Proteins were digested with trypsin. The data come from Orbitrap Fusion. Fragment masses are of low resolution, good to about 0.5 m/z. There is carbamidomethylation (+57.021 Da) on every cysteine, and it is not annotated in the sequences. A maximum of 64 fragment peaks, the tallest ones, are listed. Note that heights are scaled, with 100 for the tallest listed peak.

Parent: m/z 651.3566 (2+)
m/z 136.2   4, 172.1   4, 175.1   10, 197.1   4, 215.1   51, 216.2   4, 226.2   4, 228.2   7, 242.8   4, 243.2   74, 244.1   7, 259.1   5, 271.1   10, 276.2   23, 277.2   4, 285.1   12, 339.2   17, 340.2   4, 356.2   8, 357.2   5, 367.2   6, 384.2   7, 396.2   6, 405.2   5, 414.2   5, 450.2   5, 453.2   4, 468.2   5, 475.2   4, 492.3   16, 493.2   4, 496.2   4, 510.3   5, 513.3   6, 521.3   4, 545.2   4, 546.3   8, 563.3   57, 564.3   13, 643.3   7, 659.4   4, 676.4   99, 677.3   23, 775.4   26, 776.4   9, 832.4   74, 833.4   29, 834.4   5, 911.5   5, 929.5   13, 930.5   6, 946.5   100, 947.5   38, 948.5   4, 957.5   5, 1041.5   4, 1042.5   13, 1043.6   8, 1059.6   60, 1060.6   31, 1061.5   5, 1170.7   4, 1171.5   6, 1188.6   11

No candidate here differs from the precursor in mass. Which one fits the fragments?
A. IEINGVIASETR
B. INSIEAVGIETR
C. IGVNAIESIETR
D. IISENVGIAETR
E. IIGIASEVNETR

Choice A (IEINGVIASETR). b and y ions with a match: 13 for A, 5 for B, 5 for C, 4 for D and 7 for E.

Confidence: near certain, 99%
Peak labels:
175.1  y1
215.1  a2
243.2  b2
259.1  y2-NH3
276.2  y2
356.2  b3
405.2  y3
453.2  b4-NH3
475.2  y4-NH3
492.3  y4
493.2  y4 M+1
510.3  b5-NH3
545.2  y5-H2O
546.3  y5-NH3
563.3  y5
564.3  y5 M+1
659.4  y6-NH3
676.4  y6
677.3  y6 M+1
775.4  y7
776.4  y7 M+1
832.4  y8
833.4  y8 M+1
929.5  y9-NH3
930.5  y9-NH3 M+1
946.5  y9
947.5  y9 M+1
1041.5  y10-H2O
1042.5  y10-NH3
1043.6  y10-NH3 M+1
1059.6  y10
1060.6  y10 M+1
1170.7  y11-H2O
1171.5  y11-NH3
1188.6  y11